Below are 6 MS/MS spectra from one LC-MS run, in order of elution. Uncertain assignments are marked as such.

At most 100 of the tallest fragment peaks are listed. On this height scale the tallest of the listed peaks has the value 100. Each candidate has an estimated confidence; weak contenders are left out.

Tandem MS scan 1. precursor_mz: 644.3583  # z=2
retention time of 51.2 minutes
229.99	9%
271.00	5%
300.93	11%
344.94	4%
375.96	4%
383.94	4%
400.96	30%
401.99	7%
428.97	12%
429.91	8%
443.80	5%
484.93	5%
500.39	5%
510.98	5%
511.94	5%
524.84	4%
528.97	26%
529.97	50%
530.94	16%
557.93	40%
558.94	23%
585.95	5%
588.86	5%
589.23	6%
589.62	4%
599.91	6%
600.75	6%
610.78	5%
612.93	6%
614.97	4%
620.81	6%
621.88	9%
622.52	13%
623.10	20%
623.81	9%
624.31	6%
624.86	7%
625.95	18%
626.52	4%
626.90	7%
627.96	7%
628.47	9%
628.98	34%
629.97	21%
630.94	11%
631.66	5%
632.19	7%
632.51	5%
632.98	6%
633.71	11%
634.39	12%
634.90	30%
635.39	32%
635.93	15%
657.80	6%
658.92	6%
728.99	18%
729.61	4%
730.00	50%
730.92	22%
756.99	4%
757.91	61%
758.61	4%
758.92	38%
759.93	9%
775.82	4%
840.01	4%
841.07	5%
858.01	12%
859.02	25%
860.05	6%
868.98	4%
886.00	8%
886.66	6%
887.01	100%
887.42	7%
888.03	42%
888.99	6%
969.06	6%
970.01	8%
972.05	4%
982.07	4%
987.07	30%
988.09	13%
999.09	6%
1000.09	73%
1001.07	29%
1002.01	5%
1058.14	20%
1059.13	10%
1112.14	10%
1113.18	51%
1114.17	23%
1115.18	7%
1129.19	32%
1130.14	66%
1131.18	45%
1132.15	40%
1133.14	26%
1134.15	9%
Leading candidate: (tmt)-AQEAEQ(deam)LLR (80%) / something unlisted (20%)
Ions assigned: 300.93 b(1), 383.94 y(3)-NH3, 400.96 y(3) or a(2), 428.97 b(2), 511.94 y(4)-H2O, 529.97 y(4), 530.94 y(4) isotope, 557.93 b(3), 628.98 b(4), 635.39 parent-H2O^2, 658.92 y(5), 730.00 y(6), 730.92 y(6) isotope, 757.91 b(5), 841.07 y(7)-H2O, 859.02 y(7), 860.05 y(7) isotope, 868.98 b(6)-H2O, 887.01 b(6), 969.06 y(8)-H2O, 982.07 b(7)-H2O, 987.07 y(8), 988.09 y(8) isotope, 1000.09 b(7), 1001.07 b(7) isotope, 1113.18 b(8), 1114.17 b(8) isotope

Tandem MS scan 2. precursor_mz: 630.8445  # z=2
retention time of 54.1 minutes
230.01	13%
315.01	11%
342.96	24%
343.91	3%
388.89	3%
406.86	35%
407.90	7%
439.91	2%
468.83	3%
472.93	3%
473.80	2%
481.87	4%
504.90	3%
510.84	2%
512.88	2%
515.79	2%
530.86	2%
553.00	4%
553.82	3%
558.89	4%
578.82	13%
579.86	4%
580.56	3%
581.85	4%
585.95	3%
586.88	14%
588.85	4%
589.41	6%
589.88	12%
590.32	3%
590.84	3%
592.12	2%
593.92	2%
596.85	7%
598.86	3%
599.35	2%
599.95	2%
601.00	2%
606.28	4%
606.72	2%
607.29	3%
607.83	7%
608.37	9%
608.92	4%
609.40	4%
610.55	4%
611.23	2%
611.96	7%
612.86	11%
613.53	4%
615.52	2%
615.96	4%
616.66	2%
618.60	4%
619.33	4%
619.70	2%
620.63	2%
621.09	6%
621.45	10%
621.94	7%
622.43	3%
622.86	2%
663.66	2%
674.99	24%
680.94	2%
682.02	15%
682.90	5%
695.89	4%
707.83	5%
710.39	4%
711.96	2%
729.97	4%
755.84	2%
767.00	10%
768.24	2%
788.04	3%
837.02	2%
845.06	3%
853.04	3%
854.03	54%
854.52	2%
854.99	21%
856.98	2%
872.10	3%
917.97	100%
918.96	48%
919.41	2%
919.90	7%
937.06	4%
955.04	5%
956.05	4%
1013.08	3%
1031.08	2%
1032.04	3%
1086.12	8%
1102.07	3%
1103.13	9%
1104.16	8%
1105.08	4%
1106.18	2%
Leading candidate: (tmt)-LPLEGN(deam)TMR (90%)
Calculated mass: 1259.6747 Da
Matched intensity: 50%
Source protein: Nidogen-1 (NID1, P14543)
Order not fixed by the main ion series: G5-N6
Ions assigned: 315.01 a(1), 342.96 b(1), 406.86 y(3), 407.90 y(3) isotope, 439.91 b(2), 553.00 b(3), 578.82 y(5), 579.86 y(5) isotope, 621.45 parent-H2O^2, 682.02 b(4), 682.90 b(4) isotope, 707.83 y(6), 837.02 b(6)-NH3, 854.03 b(6), 917.97 y(8), 918.96 y(8) isotope, 937.06 b(7)-H2O, 955.04 b(7), 956.05 b(7) isotope, 1086.12 b(8)

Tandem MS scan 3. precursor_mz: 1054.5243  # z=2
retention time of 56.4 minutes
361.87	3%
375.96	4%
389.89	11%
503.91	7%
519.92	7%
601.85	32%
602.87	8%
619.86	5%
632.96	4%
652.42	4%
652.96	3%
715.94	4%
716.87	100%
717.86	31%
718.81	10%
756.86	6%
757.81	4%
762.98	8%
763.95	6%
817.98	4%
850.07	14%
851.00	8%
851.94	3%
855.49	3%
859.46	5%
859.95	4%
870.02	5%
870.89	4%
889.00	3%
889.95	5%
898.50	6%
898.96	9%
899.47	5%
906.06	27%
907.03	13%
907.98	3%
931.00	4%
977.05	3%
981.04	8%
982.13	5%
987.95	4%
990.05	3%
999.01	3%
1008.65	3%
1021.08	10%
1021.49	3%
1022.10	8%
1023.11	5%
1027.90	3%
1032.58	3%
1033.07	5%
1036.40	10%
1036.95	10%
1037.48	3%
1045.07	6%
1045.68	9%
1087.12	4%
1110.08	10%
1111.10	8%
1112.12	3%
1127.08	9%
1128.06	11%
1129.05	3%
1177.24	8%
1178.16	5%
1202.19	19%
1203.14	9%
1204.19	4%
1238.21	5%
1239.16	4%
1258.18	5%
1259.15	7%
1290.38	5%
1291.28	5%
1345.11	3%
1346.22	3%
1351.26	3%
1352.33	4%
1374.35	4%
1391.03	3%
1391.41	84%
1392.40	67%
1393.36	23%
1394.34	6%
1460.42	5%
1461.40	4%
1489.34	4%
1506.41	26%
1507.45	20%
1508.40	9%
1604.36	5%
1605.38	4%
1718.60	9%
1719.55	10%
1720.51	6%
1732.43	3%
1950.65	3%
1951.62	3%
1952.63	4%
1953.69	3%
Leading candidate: (tmt)-C(cam)PDN(deam)TLGVDC(cam)IEQK(tmt) (95%)
Calculated mass: 2107.0331 Da
Matched intensity: 59%
Source protein: Nidogen-1 (NID1, P14543)
Order not fixed by the main ion series: P2-D3, G7-V8, C10-I11
Ions assigned: 361.87 a(1), 375.96 y(1), 389.89 b(1), 503.91 y(2), 601.85 b(3), 602.87 b(3) isotope, 632.96 y(3), 716.87 b(4), 717.86 b(4) isotope, 817.98 b(5), 906.06 y(5), 907.03 y(5) isotope, 931.00 b(6), 1021.08 y(6), 1087.12 b(8), 1177.24 y(8), 1178.16 y(8) isotope, 1202.19 b(9), 1203.14 b(9) isotope, 1290.38 y(9), 1291.28 y(9) isotope, 1345.11 b(10)-NH3, 1374.35 y(10)-NH3, 1391.41 y(10), 1392.40 y(10) isotope, 1489.34 y(11)-NH3, 1506.41 y(11), 1507.45 y(11) isotope, 1718.60 y(13), 1719.55 y(13) isotope, 1732.43 b(13)

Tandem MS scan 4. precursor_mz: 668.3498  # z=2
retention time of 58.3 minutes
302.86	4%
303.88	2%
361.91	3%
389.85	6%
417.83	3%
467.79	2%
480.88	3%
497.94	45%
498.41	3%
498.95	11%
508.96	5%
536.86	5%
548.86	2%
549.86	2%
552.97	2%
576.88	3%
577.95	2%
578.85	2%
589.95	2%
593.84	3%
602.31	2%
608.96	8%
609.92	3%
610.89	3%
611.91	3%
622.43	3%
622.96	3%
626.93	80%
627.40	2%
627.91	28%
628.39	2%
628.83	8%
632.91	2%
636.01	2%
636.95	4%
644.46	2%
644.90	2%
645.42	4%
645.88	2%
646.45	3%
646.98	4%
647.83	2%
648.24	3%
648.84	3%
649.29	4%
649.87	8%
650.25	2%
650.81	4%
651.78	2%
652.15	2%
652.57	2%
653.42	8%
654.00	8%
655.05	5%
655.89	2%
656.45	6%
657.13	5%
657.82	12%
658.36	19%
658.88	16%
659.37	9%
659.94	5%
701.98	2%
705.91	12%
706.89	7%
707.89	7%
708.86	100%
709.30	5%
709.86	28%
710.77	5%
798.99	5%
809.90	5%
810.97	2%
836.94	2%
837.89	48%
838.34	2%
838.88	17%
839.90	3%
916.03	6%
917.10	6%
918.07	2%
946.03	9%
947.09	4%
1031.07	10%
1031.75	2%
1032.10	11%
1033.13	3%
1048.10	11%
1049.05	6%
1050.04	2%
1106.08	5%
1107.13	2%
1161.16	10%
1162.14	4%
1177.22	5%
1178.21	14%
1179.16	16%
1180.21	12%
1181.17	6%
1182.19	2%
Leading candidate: (tmt)-C(cam)FGDEPLLR (30%) / something unlisted (70%)
Ions assigned: 361.91 a(1), 389.85 b(1), 480.88 y(4)-NH3, 497.94 y(4), 508.96 a(2), 536.86 b(2), 593.84 b(3), 608.96 y(5)-H2O, 626.93 y(5), 658.88 parent-H2O^2, 708.86 b(4), 798.99 y(7), 837.89 b(5), 917.10 b(6)-H2O, 918.07 b(6)-H2O isotope, 946.03 y(8), 947.09 y(8) isotope, 1048.10 b(7), 1049.05 b(7) isotope, 1161.16 b(8), 1162.14 b(8) isotope

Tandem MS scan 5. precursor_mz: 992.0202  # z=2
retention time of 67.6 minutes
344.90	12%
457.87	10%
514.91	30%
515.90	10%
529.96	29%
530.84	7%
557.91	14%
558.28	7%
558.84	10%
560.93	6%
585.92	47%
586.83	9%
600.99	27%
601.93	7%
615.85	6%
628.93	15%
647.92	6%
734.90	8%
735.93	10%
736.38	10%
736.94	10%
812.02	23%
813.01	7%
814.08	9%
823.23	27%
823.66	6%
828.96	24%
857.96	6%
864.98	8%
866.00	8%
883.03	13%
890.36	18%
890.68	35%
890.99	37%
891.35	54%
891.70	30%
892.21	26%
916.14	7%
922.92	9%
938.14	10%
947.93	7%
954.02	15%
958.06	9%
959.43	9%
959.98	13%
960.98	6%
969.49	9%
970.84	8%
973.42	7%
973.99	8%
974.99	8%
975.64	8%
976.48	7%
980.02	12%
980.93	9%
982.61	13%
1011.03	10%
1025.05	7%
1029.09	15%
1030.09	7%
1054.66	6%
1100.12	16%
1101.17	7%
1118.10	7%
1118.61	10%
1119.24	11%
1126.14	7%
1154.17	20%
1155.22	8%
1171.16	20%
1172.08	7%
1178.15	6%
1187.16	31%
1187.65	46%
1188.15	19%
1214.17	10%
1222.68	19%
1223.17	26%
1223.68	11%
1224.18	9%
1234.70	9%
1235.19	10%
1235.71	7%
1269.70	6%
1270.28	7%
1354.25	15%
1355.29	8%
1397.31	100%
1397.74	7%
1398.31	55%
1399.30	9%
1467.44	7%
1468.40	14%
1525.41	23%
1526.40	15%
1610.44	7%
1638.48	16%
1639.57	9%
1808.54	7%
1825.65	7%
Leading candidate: (tmt)-DLGAPQ(deam)AAAEAELAAAQR (95%)
Calculated mass: 1982.0272 Da
Matched intensity: 40%
Source protein: Laminin subunit alpha-5 (LAMA5, O15230)
Order not fixed by the main ion series: P5-Q6, A11-E12, A14-Q17
Ions assigned: 344.90 b(1), 457.87 b(2), 514.91 b(3), 515.90 y(5), 557.91 a(4), 585.92 b(4), 586.83 b(4) isotope, 628.93 y(6), 812.02 b(6), 813.01 b(6) isotope, 828.96 y(8), 864.98 b(7)-H2O, 866.00 b(7)-NH3, 883.03 b(7), 954.02 b(8), 958.06 y(9), 982.61 parent-H2O^2, 1025.05 b(9), 1029.09 y(10), 1030.09 y(10) isotope, 1100.12 y(11), 1101.17 y(11) isotope, 1126.14 a(10), 1154.17 b(10), 1155.22 b(10) isotope, 1171.16 y(12), 1172.08 y(12) isotope, 1354.25 b(12), 1355.29 b(12) isotope, 1397.31 y(14), 1467.44 b(13), 1468.40 y(15), 1525.41 y(16), 1526.40 y(16) isotope, 1638.48 y(17), 1639.57 y(17) isotope, 1808.54 b(17)

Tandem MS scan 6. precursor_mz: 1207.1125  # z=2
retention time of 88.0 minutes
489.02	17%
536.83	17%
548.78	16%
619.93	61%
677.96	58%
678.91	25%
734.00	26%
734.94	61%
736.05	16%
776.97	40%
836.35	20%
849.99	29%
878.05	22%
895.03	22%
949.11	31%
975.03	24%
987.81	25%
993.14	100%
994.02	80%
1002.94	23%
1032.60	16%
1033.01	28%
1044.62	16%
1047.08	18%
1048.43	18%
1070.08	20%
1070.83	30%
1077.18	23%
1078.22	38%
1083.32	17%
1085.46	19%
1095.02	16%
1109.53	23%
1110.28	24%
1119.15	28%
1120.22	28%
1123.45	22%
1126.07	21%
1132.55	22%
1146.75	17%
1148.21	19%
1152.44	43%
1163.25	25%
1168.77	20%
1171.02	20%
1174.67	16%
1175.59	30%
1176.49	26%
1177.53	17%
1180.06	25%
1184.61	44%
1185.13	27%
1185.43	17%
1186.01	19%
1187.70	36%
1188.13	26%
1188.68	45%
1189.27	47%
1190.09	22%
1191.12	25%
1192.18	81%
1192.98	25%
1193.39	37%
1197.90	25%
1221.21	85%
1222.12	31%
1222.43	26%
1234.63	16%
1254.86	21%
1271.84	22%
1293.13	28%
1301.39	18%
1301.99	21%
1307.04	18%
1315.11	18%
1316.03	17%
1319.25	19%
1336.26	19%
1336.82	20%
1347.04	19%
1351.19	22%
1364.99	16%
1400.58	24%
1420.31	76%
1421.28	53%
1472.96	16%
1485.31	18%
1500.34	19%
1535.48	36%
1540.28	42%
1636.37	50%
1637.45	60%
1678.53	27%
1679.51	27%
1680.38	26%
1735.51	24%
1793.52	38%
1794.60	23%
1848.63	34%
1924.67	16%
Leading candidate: (tmt)-TFAEVTDLDNEVN(deam)N(deam)MLK(tmt) (90%) / (tmt)-TFAEVTDLDN(deam)EVNN(deam)MLK(tmt) (5%)
Calculated mass: 2412.2136 Da
Matched intensity: 42%
Source protein: Laminin subunit gamma-1 (LAMC1, P11047)
Order not fixed by the main ion series: T1-E4, L8-D9, L16-K17
Ions assigned for the leading candidate: 489.02 y(2), 619.93 y(3), 677.96 b(4), 678.91 b(4) isotope, 734.94 y(4), 736.05 y(4) isotope, 776.97 b(5), 849.99 y(5), 878.05 b(6), 949.11 y(6), 975.03 b(7)-H2O, 993.14 b(7), 994.02 b(7) isotope, 1078.22 y(7), 1192.18 y(8), 1197.90 parent-H2O^2, 1221.21 b(9), 1222.12 b(9) isotope, 1420.31 y(10), 1421.28 y(10) isotope, 1535.48 y(11), 1636.37 y(12), 1637.45 y(12) isotope, 1678.53 b(13), 1679.51 b(13) isotope, 1735.51 y(13), 1793.52 b(14), 1794.60 b(14) isotope

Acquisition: Biological source: Homo sapiens. Capsules decellularized, lysed in SDS, S-trap trypsin digestion, TMT 11-plex labeling, pH 9 reversed-phase step elution by ACN percentage, then low-pH C18 nanoLC on Orbitrap Fusion with MS3 reporter detection. The sample: material: lens capsule; fraction: 17% acetonitrile elution step. The proteins had been digested by trypsin. The peptide ions were fragmented by CID; the mass spectrometer was Orbitrap Fusion. Fragment tolerance: 0.5 m/z.